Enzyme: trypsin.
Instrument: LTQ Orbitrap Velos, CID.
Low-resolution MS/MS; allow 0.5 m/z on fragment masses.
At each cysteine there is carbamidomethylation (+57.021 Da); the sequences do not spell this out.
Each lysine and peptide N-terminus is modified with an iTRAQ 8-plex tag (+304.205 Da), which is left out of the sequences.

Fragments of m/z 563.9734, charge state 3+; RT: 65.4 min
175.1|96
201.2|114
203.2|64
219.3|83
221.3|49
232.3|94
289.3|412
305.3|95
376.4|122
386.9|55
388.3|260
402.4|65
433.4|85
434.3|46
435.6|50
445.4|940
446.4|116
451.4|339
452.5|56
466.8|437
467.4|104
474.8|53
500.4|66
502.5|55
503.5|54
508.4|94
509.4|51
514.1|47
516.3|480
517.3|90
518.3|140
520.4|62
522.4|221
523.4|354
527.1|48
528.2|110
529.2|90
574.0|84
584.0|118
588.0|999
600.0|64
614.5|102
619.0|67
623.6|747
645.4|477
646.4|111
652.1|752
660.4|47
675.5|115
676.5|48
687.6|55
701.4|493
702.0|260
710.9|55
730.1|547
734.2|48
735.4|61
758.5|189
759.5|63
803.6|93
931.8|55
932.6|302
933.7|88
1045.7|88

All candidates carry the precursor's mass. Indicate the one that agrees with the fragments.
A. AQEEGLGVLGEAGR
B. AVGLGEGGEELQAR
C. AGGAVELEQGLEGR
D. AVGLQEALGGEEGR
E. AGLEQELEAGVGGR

Select E (AGLEQELEAGVGGR).

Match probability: 0.99
Fragment matches: 175.1 (y1) | 232.3 (y2) | 289.3 (y3) | 388.3 (y4) | 445.4 (y5) | 516.3 (y6) | 645.4 (y7) | 758.5 (y8) | 508.4 (y10(2+)) | 376.4 (b1) | 433.4 (b2) | 675.5 (b4) | 803.6 (b5) | 932.6 (b6) | 1045.7 (b7) | 523.4 (b7(2+)) | 588.0 (b8(2+)) | 623.6 (b9(2+)) | 652.1 (b10(2+)) | 701.4 (b11(2+)) | 730.1 (b12(2+)) | 614.5 (b9-H2O(2+)) | 446.4 (y5 iso1) | 517.3 (y6 iso1) | 646.4 (y7 iso1) | 676.5 (b4 iso1) | 759.5 (y8 iso1) | 933.7 (b6 iso1)